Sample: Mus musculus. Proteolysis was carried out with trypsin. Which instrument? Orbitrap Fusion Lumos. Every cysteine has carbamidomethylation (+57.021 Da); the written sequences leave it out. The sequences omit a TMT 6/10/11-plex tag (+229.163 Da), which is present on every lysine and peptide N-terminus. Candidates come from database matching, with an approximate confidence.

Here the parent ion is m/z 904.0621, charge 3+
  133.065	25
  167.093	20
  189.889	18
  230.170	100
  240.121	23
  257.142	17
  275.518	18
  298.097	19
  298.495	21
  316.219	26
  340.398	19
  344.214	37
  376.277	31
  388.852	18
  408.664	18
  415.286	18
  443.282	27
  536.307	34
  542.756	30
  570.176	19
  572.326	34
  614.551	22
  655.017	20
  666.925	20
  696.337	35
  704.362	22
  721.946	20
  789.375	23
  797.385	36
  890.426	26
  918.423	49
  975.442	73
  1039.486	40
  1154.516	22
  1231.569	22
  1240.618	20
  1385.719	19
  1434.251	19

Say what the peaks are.
376.277 [y1] | 536.307 [y2] | 696.337 [y3] | 797.385 [y4] | 1039.486 [y6] | 1154.516 [y7] | 344.214 [b1] | 443.282 [b2] | 572.326 [b3] | 789.375 [b5] | 918.423 [b6] | 975.442 [b7] | 316.219 [a1] | 415.286 [a2] | 890.426 [a6] | 298.097 [internal-CH] | 230.170 [cleaved tag]

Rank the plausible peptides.
NVECGEGHFCHDNQTCCK
Est. probability: 99%

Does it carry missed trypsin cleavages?
None.

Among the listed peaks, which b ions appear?
b1, b2, b3, b5, b6 and b7.

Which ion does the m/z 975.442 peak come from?
The signal at m/z 975.442 corresponds to b7, namely the first 7 residues (NVECGEG), charge 1+.